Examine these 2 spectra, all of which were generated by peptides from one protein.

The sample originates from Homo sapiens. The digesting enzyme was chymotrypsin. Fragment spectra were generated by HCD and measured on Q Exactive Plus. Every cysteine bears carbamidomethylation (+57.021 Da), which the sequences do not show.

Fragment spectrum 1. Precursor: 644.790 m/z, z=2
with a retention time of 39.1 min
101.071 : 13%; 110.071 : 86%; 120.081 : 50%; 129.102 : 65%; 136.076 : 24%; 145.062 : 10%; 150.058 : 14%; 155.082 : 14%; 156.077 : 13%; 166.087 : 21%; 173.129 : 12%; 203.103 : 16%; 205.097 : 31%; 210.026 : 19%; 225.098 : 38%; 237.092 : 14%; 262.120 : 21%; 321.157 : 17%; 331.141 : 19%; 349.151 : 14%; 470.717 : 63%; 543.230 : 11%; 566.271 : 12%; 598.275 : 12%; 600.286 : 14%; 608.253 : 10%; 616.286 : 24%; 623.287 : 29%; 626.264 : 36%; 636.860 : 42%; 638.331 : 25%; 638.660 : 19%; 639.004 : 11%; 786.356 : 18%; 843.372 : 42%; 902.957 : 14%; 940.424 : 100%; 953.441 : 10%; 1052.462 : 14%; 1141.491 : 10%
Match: FGGSPGYGGGRGGY
Est. probability: 99%
Peak identities:
101.071 : 13% (none); 110.071 : 86% (none); 120.081 : 50% (F immonium); 129.102 : 65% (none); 136.076 : 24% (Y immonium); 145.062 : 10% (int GS); 150.058 : 14% (none); 155.082 : 14% (int PG); 156.077 : 13% (none); 166.087 : 21% (none); 173.129 : 12% (none); 203.103 : 16% (none); 205.097 : 31% (b2); 210.026 : 19% (none); 225.098 : 38% (none); 237.092 : 14% (none); 262.120 : 21% (b3); 321.157 : 17% (a4); 331.141 : 19% (b4-H2O); 349.151 : 14% (b4); 470.717 : 63% (y10++); 543.230 : 11% (none); 566.271 : 12% (y6); 598.275 : 12% (none); 600.286 : 14% (none); 608.253 : 10% (none); 616.286 : 24% (none); 623.287 : 29% (y7); 626.264 : 36% (none); 636.860 : 42% (none); 638.331 : 25% (none); 638.660 : 19% (none); 639.004 : 11% (none); 786.356 : 18% (y8); 843.372 : 42% (y9); 902.957 : 14% (none); 940.424 : 100% (y10); 953.441 : 10% (none); 1052.462 : 14% (none); 1141.491 : 10% (y13)

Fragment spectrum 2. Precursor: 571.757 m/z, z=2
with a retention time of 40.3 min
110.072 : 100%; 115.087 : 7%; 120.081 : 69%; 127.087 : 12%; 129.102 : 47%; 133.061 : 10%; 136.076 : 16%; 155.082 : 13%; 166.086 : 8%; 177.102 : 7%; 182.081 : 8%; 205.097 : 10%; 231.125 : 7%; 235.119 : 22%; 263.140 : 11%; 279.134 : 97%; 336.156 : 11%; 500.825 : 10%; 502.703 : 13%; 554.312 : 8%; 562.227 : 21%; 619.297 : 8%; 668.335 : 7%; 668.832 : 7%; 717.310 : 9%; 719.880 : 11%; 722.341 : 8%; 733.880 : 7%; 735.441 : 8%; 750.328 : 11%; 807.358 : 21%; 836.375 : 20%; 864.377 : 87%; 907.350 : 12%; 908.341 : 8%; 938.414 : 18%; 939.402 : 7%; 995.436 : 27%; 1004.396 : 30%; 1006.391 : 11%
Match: FGGSRNMGGPY
Est. probability: 99%
Peak identities:
110.072 : 100% (none); 115.087 : 7% (none); 120.081 : 69% (F immonium); 127.087 : 12% (int GP-CO); 129.102 : 47% (none); 133.061 : 10% (none); 136.076 : 16% (Y immonium); 155.082 : 13% (int GP); 166.086 : 8% (none); 177.102 : 7% (a2); 182.081 : 8% (y1); 205.097 : 10% (b2); 231.125 : 7% (none); 235.119 : 22% (none); 263.140 : 11% (none); 279.134 : 97% (y2); 336.156 : 11% (y3); 500.825 : 10% (none); 502.703 : 13% (none); 554.312 : 8% (none); 562.227 : 21% (none); 619.297 : 8% (b6); 668.335 : 7% (none); 668.832 : 7% (none); 717.310 : 9% (none); 719.880 : 11% (none); 722.341 : 8% (a7); 733.880 : 7% (none); 735.441 : 8% (none); 750.328 : 11% (b7); 807.358 : 21% (b8); 836.375 : 20% (none); 864.377 : 87% (b9); 907.350 : 12% (none); 908.341 : 8% (none); 938.414 : 18% (y9); 939.402 : 7% (none); 995.436 : 27% (y10); 1004.396 : 30% (none); 1006.391 : 11% (none)

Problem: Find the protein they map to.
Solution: Heterogeneous nuclear ribonucleoproteins A2/B1 (HNRNPA2B1, P22626).

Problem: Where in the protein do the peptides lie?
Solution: FGGSPGYGGGRGGY (256-269), FGGSRNMGGPY (321-331).

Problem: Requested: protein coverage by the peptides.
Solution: 25 of its 353 residues (7%).